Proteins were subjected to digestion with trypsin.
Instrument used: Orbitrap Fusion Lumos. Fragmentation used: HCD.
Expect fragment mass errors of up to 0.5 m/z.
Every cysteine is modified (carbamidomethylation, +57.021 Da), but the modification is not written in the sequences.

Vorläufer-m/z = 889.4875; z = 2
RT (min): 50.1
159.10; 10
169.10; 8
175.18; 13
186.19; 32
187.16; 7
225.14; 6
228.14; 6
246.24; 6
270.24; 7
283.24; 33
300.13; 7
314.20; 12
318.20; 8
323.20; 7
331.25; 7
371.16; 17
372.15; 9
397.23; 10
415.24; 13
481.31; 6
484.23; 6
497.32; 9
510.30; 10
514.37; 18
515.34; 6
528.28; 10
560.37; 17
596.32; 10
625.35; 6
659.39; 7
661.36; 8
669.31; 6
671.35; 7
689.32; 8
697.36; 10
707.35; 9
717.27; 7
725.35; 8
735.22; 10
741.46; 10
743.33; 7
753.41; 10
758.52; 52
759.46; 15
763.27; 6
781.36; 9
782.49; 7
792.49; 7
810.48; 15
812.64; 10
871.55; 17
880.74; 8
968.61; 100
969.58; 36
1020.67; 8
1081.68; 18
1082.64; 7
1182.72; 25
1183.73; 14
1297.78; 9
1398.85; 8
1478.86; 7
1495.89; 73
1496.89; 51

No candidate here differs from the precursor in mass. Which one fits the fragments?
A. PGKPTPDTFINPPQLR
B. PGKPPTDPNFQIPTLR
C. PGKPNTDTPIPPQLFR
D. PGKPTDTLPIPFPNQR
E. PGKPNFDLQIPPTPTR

D

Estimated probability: 0.99
Assignments:
ion	m/z
y1	175.18
b3	283.24
b5	481.31
y4-NH3	497.32
y4	514.37
y4 M+1	515.34
b6	596.32
y5	661.36
a7	669.31
b7	697.36
y6-NH3	741.46
y6	758.52
y6 M+1	759.46
b8-H2O	792.49
b8	810.48
y14²⁺	812.64
y7	871.55
prec-H2O²⁺	880.74
y8	968.61
y8 M+1	969.58
b10	1020.67
y9	1081.68
y9 M+1	1082.64
y10	1182.72
y10 M+1	1183.73
y11	1297.78
y12	1398.85
y13-NH3	1478.86
y13	1495.89
y13 M+1	1496.89